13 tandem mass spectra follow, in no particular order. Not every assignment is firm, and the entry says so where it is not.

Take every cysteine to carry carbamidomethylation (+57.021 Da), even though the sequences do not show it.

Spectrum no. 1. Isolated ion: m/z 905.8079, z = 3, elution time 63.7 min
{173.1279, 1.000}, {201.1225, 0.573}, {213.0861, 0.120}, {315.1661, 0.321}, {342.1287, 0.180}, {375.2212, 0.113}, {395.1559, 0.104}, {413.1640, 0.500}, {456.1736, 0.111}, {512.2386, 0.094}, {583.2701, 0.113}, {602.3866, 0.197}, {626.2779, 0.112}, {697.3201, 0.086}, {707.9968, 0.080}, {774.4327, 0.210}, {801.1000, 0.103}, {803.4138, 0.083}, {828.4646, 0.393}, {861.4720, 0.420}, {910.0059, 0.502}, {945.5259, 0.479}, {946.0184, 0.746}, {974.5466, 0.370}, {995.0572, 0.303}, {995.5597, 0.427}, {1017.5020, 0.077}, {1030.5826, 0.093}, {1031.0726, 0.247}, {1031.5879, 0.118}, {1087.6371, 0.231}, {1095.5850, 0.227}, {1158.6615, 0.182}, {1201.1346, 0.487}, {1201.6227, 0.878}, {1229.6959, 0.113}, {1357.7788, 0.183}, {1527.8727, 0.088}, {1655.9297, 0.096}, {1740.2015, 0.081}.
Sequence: SINPDEAVAYGAAVQAAILIGDKSENV
Estimated confidence: 60%
Alternative assignments: something else - 40%
Peak labels: a_2 (173.1279); b_2 (201.1225); b_3 (315.1661); y_17++ (828.4646); y_18++ (910.0059); y_19++ (945.5259); y_9 (974.5466); y_20++ (995.0572); y_20++ iso1 (995.5597); y_21++ (1030.5826); y_11 (1158.6615); y_24++ (1201.1346); y_12 (1229.6959); y_15 (1527.8727); y_17 (1655.9297)

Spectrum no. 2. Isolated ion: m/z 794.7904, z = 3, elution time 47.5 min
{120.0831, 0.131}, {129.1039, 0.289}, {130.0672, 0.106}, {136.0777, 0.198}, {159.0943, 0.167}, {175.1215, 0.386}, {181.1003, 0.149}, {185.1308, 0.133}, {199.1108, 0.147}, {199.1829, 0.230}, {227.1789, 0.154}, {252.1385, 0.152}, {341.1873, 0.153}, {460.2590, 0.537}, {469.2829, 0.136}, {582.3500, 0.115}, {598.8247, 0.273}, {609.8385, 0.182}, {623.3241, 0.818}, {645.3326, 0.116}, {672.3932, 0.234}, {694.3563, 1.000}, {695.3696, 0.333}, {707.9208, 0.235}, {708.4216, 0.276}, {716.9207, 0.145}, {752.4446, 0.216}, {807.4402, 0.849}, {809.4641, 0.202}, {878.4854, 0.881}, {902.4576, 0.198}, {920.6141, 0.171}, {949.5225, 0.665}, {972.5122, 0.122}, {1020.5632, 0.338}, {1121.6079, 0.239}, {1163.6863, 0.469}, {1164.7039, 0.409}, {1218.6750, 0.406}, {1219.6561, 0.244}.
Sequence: [Acetyl]-AGLKVLPIINEATAAAIAYGLDR
Estimated confidence: 90%
Matched intensity: 55%
Protein's organism: Homo sapiens
Peak labels: immonium Y (136.0777); y_1 (175.1215); int. AI (185.1308); int. II-CO (199.1829); int. II (227.1789); y_4 (460.2590); y_5 (623.3241); y_6 (694.3563); b_14-H2O++ (708.4216); y_7 (807.4402); y_8 (878.4854); y_9 (949.5225); y_10 (1020.5632); y_11 (1121.6079)

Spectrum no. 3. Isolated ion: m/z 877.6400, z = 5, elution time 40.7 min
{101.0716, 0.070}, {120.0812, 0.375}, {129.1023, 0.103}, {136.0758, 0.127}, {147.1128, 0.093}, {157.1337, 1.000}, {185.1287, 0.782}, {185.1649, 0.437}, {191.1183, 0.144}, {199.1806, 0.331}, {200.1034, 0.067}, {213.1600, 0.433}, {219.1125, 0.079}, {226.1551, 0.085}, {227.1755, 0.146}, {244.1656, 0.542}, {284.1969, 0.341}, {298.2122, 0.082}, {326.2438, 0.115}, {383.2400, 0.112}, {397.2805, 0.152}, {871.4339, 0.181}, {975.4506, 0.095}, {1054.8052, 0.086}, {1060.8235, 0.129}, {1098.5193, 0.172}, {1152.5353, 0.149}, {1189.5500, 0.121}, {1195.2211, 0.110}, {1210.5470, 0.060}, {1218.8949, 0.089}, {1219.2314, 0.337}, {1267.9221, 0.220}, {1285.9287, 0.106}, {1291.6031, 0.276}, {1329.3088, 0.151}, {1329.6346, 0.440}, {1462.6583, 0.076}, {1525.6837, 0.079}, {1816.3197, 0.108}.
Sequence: ALVLIAFAQYLQQCPFEDHVKLVNEVTEFAKTCVADES isolated at M+1
Estimated confidence: 45%
Alternative assignments: something else - 55%
Peak labels: immonium Q (101.0716); immonium F (120.0812); immonium Y (136.0758); a_2 (157.1337); b_2 (185.1287); int. LV-CO (185.1649); int. AF-CO (191.1183); int. LI-CO (199.1806); int. AQ (200.1034); int. LV (213.1600); int. AF (219.1125); int. LI (227.1755); b_3 (284.1969); int. LIA (298.2122); int. LVL (326.2438); b_4 (397.2805); y_25+++ (975.4506); y_27+++ (1060.8235); y_28+++ (1098.5193); y_31+++ (1219.2314); y_34+++ (1329.6346)

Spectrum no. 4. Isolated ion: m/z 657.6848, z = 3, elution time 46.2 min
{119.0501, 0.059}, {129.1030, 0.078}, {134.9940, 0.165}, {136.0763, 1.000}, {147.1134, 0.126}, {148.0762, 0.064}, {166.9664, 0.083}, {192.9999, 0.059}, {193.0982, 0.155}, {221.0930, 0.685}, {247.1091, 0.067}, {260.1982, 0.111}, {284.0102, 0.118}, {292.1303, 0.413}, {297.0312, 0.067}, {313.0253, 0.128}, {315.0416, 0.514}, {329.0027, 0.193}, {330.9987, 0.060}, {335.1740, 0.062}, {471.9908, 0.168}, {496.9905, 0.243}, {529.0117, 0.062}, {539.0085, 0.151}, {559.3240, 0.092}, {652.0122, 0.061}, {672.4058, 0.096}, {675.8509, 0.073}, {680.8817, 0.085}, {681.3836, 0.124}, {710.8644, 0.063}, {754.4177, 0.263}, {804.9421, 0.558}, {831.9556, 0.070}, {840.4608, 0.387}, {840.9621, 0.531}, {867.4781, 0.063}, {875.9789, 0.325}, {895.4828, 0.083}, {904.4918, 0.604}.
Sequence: YGAATFTRTGKAAQVTIQS
Estimated confidence: 90%
Matched intensity: 63%
Protein's organism: Homo sapiens
Peak labels: immonium Y (136.0763); a_2 (193.0982); b_2 (221.0930); b_3 (292.1303); parent-NH3+++ (652.0122); y_13++ (680.8817); y_13++ iso1 (681.3836); y_14++ (754.4177); y_15++ (804.9421); y_16++ (840.4608); y_16++ iso1 (840.9621); y_17++ (875.9789); y_18-H2O++ (895.4828); y_18++ (904.4918)

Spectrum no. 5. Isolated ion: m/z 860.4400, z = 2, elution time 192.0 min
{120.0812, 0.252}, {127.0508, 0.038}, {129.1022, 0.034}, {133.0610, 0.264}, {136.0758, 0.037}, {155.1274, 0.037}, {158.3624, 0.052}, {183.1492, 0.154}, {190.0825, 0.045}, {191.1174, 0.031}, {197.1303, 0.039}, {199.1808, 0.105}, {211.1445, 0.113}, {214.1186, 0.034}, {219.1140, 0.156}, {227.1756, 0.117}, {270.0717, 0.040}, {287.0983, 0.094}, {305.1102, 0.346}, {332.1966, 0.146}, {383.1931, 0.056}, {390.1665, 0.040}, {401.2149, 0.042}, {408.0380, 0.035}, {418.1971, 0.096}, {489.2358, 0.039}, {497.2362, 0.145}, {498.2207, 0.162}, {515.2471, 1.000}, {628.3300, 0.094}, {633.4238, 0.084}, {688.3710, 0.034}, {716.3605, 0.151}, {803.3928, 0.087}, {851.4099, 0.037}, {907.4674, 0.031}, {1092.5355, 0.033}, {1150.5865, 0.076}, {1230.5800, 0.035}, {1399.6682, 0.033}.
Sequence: AFLASPEYVNLPIN[Deamidated]GN
Estimated confidence: 99%
Matched intensity: 76%
Protein's organism: Homo sapiens
Peak labels: immonium F (120.0812); y_1 (133.0610); immonium Y (136.0758); int. LP-CO (183.1492); y_2 (190.0825); a_2 (191.1174); int. LP (211.1445); int. VN (214.1186); b_2 (219.1140); y_3-H2O (287.0983); y_3 (305.1102); b_3 (332.1966); int. PIN[Deamidated]G (383.1931); int. PEY (390.1665); y_4 (418.1971); int. PEYV (489.2358); y_5-NH3 (498.2207); y_5 (515.2471); y_6 (628.3300); a_7 (688.3710); b_7 (716.3605); b_10 (1092.5355)

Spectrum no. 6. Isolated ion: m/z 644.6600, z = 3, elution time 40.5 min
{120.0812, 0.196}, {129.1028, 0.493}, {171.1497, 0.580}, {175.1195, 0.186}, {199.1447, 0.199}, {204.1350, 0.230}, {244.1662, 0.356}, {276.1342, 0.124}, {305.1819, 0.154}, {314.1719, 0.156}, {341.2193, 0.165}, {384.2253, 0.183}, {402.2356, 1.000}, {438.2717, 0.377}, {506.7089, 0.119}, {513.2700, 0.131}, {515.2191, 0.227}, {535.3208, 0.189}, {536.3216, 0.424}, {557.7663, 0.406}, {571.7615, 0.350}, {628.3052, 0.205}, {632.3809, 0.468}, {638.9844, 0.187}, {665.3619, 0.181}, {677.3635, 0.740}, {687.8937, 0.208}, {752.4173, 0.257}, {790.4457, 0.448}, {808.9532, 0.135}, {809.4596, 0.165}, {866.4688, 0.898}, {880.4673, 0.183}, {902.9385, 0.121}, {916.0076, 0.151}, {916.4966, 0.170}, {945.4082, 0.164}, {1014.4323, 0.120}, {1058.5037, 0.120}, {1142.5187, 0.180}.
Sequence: KEVSHEM[Oxidation]DGLIFQPTGK
Estimated confidence: 90%
Matched intensity: 43%
Protein's organism: Homo sapiens
Peak labels: immonium F (120.0812); y_1-H2O (129.1028); y_2 (204.1350); y_3 (305.1819); y_4-H2O (384.2253); y_4 (402.2356); b_9-NH3++ (506.7089); y_5-NH3 (513.2700); b_9++ (515.2191); b_10++ (571.7615); b_11++ (628.3052); parent-NH3+++ (638.9844); y_6 (677.3635); y_7 (790.4457); b_10 (1142.5187)

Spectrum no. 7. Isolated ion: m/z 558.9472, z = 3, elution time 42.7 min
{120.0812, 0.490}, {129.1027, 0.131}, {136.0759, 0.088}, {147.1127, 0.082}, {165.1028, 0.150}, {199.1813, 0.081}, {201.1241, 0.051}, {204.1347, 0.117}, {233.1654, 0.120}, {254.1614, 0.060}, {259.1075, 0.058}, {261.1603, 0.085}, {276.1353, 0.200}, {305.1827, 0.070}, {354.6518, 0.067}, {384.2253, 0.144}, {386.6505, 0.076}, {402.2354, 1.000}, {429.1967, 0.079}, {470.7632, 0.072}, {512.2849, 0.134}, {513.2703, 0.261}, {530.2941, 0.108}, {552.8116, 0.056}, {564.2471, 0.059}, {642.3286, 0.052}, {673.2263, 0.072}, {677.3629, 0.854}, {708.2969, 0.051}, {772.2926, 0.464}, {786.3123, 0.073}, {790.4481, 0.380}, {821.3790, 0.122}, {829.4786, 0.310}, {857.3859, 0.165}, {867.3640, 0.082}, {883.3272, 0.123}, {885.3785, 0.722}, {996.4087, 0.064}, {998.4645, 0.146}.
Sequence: VSHEM[Oxidation]DGLIFQPTGK
Estimated confidence: 99%
Matched intensity: 80%
Protein's organism: Homo sapiens
Peak labels: immonium F (120.0812); y_1-H2O (129.1027); y_1 (147.1127); y_2 (204.1347); int. IF-CO (233.1654); int. IF (261.1603); int. FQ (276.1353); y_3 (305.1827); y_4-H2O (384.2253); b_7++ (386.6505); y_4 (402.2354); y_5-H2O (512.2849); y_5-NH3 (513.2703); y_5 (530.2941); y_6 (677.3629); b_7-CH4SO (708.2969); b_7 (772.2926); y_7 (790.4481); b_8-CH4SO (821.3790); a_8 (857.3859); b_8-H2O (867.3640); b_8 (885.3785); b_9 (998.4645)

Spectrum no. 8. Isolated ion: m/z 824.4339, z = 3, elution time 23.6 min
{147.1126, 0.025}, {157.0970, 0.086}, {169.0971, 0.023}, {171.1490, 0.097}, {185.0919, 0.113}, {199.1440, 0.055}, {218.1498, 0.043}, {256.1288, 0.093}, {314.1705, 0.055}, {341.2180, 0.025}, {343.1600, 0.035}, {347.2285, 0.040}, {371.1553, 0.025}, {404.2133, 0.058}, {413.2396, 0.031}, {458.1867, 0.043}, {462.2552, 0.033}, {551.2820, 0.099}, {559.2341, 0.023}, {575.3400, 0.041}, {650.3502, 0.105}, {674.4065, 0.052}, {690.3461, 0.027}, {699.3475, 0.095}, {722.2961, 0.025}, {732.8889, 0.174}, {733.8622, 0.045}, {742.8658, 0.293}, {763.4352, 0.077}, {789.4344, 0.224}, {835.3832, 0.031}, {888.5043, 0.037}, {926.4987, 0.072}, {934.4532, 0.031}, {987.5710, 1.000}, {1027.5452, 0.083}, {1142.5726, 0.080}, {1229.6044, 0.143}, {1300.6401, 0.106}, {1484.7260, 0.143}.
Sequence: [Acetyl]-ITKPDVYKSPASDTYIVFGEAK
Estimated confidence: 98%
Matched intensity: 42%
Protein's organism: Homo sapiens
Peak labels: y_1 (147.1126); y_2 (218.1498); int. SPA (256.1288); int. SPAS (343.1600); int. PASD (371.1553); y_4 (404.2133); y_5 (551.2820); y_6 (650.3502); y_13-H2O++ (690.3461); y_13++ (699.3475); y_14-H2O++ (733.8622); y_14++ (742.8658); y_7 (763.4352); y_8 (926.4987); y_9 (1027.5452); y_10 (1142.5726); y_11 (1229.6044); y_12 (1300.6401); y_14 (1484.7260)

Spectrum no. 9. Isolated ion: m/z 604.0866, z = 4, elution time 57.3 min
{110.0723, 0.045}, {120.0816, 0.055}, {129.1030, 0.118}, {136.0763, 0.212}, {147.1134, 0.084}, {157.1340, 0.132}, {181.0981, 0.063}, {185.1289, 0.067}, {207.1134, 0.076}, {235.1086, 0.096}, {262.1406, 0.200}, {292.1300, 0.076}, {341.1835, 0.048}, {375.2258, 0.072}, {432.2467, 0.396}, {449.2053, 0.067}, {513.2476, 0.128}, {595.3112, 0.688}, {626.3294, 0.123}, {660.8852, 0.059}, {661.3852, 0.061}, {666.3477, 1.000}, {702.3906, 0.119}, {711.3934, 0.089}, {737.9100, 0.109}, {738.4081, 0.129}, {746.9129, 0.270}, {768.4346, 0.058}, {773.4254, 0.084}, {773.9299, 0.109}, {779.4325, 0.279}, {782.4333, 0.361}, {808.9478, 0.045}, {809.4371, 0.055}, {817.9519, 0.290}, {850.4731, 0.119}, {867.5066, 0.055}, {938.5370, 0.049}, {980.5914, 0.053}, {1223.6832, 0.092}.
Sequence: TGLNVLRIINEPTAAAIAYGLDK
Estimated confidence: 90%
Matched intensity: 64%
Protein's organism: Homo sapiens
Peak labels: y_1-H2O (129.1030); immonium Y (136.0763); y_1 (147.1134); int. AI-CO (157.1340); int. AI (185.1289); int. AY-CO (207.1134); int. AY (235.1086); y_2 (262.1406); int. AYG (292.1300); int. PTAA (341.1835); y_3 (375.2258); y_4 (432.2467); int. YGLD (449.2053); y_5 (595.3112); b_12++ (660.8852); b_12++ iso1 (661.3852); y_6 (666.3477); b_15-NH3++ (773.9299); y_7 (779.4325); y_8 (850.4731)

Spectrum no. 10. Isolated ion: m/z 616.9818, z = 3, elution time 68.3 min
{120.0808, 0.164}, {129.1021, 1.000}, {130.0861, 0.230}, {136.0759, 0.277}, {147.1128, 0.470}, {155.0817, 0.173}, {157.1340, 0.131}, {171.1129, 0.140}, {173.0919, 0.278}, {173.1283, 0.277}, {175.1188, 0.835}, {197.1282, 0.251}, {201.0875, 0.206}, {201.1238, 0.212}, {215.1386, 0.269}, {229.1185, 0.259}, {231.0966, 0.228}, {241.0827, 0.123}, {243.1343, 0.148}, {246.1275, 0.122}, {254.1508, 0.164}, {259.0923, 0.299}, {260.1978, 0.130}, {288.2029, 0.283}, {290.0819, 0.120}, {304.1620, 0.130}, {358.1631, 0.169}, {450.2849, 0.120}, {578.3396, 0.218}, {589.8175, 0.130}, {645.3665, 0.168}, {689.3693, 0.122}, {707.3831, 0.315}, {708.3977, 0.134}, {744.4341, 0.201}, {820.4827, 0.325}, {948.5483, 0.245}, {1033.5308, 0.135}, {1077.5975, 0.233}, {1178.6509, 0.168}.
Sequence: Q[Deamidated]AVEELTEQLEQFKR
Estimated confidence: 98%
Matched intensity: 30%
Protein's organism: Homo sapiens
Peak labels: immonium F (120.0808); a_2 (173.0919); y_1 (175.1188); b_2 (201.0875); int. VEE (358.1631); y_3 (450.2849); y_4 (578.3396); y_9++ (589.8175); y_5-H2O (689.3693); y_5 (707.3831); y_6 (820.4827)

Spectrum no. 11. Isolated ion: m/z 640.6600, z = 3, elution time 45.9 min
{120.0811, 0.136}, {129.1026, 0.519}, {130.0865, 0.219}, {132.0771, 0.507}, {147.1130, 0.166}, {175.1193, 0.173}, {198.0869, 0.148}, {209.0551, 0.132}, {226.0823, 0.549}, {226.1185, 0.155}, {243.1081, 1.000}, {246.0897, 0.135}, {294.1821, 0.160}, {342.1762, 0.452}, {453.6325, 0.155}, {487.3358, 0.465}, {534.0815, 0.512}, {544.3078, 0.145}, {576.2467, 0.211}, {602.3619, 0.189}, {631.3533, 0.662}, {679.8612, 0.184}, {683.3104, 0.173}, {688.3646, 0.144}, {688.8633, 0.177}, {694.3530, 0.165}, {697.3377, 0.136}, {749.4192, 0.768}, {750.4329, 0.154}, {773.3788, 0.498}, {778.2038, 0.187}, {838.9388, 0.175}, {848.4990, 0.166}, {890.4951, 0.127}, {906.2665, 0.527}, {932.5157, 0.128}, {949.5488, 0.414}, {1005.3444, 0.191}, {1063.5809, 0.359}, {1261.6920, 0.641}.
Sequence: NQVAMNPTNTVFDAKRL isolated at M+1
Estimated confidence: 50%
Alternative assignments: NQVAMN[Deamidated]PTNTVFDAKRL - 40%
Protein's organism: Homo sapiens
Peak labels, assuming the first: immonium F (120.0811); b_2-NH3 (226.0823); b_2 (243.1081); int. MN (246.0897); b_3 (342.1762); y_4 (487.3358); y_5 (602.3619); y_11++ (631.3533); y_12-NH3++ (679.8612); y_12++ (688.3646); y_12++ iso1 (688.8633); y_6 (749.4192); y_15++ (838.9388); y_7 (848.4990); y_8-NH3 (932.5157); y_8 (949.5488); y_9 (1063.5809); y_11 (1261.6920)

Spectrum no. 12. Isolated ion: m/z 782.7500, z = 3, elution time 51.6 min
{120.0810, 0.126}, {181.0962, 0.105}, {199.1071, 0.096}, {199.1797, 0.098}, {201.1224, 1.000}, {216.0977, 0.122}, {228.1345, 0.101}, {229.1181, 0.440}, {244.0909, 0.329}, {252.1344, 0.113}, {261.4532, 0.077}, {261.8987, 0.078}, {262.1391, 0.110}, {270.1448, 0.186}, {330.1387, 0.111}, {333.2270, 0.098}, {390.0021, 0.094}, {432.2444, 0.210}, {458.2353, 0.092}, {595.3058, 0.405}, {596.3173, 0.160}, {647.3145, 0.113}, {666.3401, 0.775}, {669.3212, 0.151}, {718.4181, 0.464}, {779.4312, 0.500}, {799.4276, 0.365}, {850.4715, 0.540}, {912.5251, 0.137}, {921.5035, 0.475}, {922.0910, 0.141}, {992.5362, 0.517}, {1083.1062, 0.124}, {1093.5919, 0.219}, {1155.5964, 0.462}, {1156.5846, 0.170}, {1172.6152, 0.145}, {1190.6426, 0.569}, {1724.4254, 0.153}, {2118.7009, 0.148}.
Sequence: GLNVM[Oxidation]RIINEPTAAAIAYGLDK
Estimated confidence: 90%
Matched intensity: 67%
Protein's organism: Homo sapiens
Peak labels: int. PT-H2O (181.0962); int. PT (199.1071); int. LD-CO (201.1224); int. NE-CO (216.0977); int. LN (228.1345); int. LD (229.1181); int. NE (244.0909); int. PTA-H2O (252.1344); y_2 (262.1391); int. PTA (270.1448); y_4 (432.2444); y_5 (595.3058); y_6 (666.3401); y_7 (779.4312); y_8 (850.4715); y_9 (921.5035); y_10 (992.5362); y_11 (1093.5919); y_12-H2O (1172.6152); y_12 (1190.6426)

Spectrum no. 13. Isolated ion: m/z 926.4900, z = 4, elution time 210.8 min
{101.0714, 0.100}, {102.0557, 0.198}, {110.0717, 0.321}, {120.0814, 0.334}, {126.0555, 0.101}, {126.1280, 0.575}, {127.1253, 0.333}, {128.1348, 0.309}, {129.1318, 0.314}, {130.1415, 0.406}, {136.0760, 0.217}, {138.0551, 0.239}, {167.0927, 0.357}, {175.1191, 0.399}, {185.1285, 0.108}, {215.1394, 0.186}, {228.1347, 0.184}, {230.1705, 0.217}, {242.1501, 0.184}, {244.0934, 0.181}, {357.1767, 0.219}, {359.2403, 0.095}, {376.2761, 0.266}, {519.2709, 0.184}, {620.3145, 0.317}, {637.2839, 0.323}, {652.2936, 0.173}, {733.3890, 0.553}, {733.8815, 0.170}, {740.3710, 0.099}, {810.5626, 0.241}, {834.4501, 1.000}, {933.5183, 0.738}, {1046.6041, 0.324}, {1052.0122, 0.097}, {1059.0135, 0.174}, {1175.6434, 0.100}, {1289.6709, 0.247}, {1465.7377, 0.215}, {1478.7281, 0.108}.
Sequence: KSGN[Deamidated]TFRPEVHLLPPPSEELALNELVTLTCLAR
Estimated confidence: 65%
Alternative assignments: KSGNTFRPEVHLLPPPSEELALNELVTLTCLAR isolated at M+1 - 15%; KSGNTFRPEVHLLPPPSEELALN[Deamidated]ELVTLTCLAR - 10%
Peak labels, assuming the first: immonium E (102.0557); immonium H (110.0717); immonium F (120.0814); y_1 (175.1191); int. LA (185.1285); int. TL (215.1394); int. LN (228.1347); int. NE (244.0934); int. LNE (357.1767); y_3 (359.2403); y_4 (519.2709); y_5 (620.3145); int. PPPSEE (637.2839); y_7 (834.4501); y_8 (933.5183); y_9 (1046.6041); y_10 (1175.6434)

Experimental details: The sample material stems from Homo sapiens. Fragmented using HCD.